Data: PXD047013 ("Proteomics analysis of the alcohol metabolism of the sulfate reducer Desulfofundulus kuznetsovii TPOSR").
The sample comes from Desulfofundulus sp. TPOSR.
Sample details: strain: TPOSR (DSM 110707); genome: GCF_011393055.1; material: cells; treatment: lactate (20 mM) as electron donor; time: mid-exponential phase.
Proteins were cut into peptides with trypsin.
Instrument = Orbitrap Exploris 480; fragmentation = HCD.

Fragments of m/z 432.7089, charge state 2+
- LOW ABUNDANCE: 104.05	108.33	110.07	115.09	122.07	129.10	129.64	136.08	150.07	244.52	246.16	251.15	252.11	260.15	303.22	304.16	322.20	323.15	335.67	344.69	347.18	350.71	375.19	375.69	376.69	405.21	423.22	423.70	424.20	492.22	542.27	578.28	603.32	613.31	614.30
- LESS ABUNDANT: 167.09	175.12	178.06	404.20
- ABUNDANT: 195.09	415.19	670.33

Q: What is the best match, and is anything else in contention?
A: GHGAHTER, probability 99%

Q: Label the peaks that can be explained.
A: 110.07 [imm H]; 167.09 [a2]; 175.12 [y1]; 195.09 [b2]; 252.11 [b3]; 304.16 [y2]; 323.15 [b4]; 335.67 [y6++]; 404.20 [y7++]; 405.21 [y3]; 423.70 [p-H2O++]; 424.20 [p-NH3++]; 542.27 [y4]; 613.31 [y5]; 670.33 [y6]

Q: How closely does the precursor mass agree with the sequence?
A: Using the theoretical m/z of 432.7072, one obtains an error of +4.0 ppm.

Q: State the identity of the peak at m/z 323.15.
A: mz=323.15; ion=b4; description=the first 4 residues (GHGA), charge 1+

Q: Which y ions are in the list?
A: y1, y2, y3, y4, y5, y6 and y7.

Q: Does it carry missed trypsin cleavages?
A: Missed cleavages: none.